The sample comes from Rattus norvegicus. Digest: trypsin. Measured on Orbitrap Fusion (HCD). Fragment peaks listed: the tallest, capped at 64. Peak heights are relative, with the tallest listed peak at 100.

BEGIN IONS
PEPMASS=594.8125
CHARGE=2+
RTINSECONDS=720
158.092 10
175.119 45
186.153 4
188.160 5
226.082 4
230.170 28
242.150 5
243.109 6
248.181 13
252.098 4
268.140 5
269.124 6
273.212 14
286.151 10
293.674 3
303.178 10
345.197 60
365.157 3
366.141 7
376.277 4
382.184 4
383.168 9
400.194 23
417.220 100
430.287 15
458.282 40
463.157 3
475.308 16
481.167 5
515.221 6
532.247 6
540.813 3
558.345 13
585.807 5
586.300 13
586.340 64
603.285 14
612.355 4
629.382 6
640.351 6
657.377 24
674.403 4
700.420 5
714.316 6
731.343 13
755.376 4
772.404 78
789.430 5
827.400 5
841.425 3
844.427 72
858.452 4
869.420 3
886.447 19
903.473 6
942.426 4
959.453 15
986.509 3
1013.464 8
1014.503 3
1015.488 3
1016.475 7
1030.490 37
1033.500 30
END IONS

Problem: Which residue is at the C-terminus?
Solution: R (arginine).

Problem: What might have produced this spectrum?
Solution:
* (+229.16)-DLQADNQR: 99%

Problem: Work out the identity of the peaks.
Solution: 175.12 = y1, 303.18 = y2, 417.22 = y3, 532.25 = y4, 603.29 = y5, 731.34 = y6, 844.43 = y7, 345.20 = b1, 458.28 = b2, 586.34 = b3, 657.38 = b4, 772.40 = b5, 886.45 = b6, 1014.50 = b7, 158.09 = y1-NH3, 286.15 = y2-NH3, 400.19 = y3-NH3, 515.22 = y4-NH3, 714.32 = y6-NH3, 827.40 = y7-NH3, 640.35 = b4-NH3, 755.38 = b5-NH3, 869.42 = b6-NH3, 430.29 = a2, 558.35 = a3, 629.38 = a4, 858.45 = a6, 986.51 = a7, 585.81 = precursor-H2O 2+, 586.30 = precursor-NH3 2+, 242.15 = internal-LQ, 243.11 = internal-NQ, 230.17 = whole tag

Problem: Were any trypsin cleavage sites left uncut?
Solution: None present.

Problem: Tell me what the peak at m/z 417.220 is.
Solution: The peak at m/z 417.220 comes from y3, that is, the last 3 residues (NQR), charge 1+.

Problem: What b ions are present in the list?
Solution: b1, b2, b3, b4, b5, b6 and b7.

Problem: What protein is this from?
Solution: Nuclear distribution protein nudE-like 1 (Ndel1, Q78PB6), residues 64 to 71.